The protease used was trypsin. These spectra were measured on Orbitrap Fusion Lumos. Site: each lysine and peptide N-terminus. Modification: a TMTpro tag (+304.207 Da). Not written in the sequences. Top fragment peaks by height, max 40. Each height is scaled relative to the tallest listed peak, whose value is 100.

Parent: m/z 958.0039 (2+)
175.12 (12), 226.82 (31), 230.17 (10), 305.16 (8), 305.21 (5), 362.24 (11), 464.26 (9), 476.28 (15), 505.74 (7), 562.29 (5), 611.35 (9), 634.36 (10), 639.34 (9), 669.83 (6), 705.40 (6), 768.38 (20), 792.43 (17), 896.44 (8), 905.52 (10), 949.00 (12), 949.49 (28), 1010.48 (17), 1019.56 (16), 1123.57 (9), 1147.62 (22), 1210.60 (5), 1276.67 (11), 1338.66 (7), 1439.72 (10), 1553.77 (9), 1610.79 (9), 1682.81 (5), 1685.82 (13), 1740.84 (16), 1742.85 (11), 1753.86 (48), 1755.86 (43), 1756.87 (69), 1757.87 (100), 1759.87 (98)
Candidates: {"GNYEQNLSAGIAAFR": 0.99}
Calculated monoisotopic mass: 1913.9920 Da; Error: +0.6 ppm; Intensity explained: 39%; Bonds covered: 12 of 14; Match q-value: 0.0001; Neutral mass: 1913.993 Da; Order taken from the database: A12-F14
What each peak is:
175.12 12 y1
226.82 31 n/a
230.17 10 n/a
305.16 8 y2-NH3
305.21 5 cleaved tag
362.24 11 b1
464.26 9 y4
476.28 15 b2
505.74 7 n/a
562.29 5 n/a
611.35 9 a3
634.36 10 y6
639.34 9 b3
669.83 6 n/a
705.40 6 y7
768.38 20 b4
792.43 17 y8
896.44 8 b5
905.52 10 y9
949.00 12 parent-H2O++
949.49 28 parent-NH3++
1010.48 17 b6
1019.56 16 y10
1123.57 9 b7
1147.62 22 y11
1210.60 5 b8
1276.67 11 y12
1338.66 7 b10
1439.72 10 y13
1553.77 9 y14
1610.79 9 n/a
1682.81 5 n/a
1685.82 13 n/a
1740.84 16 n/a
1742.85 11 n/a
1753.86 48 n/a
1755.86 43 n/a
1756.87 69 n/a
1757.87 100 n/a
1759.87 98 n/a